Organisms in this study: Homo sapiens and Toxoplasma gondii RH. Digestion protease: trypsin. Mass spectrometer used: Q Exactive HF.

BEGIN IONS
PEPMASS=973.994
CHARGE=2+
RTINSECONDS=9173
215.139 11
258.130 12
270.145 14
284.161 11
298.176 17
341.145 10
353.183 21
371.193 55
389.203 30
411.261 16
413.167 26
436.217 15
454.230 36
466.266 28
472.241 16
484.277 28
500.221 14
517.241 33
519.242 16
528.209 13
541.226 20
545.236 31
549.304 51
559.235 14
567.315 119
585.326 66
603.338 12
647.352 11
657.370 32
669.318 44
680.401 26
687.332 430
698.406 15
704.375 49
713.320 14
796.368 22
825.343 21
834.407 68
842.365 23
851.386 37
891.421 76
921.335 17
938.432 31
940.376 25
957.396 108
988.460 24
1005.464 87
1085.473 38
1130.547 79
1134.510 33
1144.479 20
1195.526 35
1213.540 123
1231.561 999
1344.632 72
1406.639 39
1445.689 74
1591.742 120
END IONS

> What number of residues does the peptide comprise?
It contains 18 residues.

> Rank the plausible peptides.
SSLTLTIPENGFPAEDQK
Conf.: 0.99

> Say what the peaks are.
1231.561 → y11
687.332 → y6
1213.540 → y11-H2O
1005.464 → y9
891.421 → y8
1445.689 → y13
1344.632 → y12
834.407 → y7
585.326 → b6-H2O
371.193 → b4-H2O
669.318 → y6-H2O
454.230 → internal-IPEN
1134.510 → y10
545.236 → internal-PENGF
389.203 → b4
484.277 → b5-H2O
413.167 → internal-PAED
541.226 → internal-PAEDQ
519.242 → y4
698.406 → b7-H2O
270.145 → b3-H2O
603.338 → b6
215.139 → internal-LT
341.145 → internal-PEN

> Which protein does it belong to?
SRS19B (BN1205_042290, A0A0F7UQZ7, Toxoplasma gondii), residues 311 to 328; it is shared, with other genes numbering 2.

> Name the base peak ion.
Ion y11 is the peak at m/z 1231.561: the last 11 residues (PENGFPAEDQK), charge 1+.

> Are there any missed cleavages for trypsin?
Zero missed sites.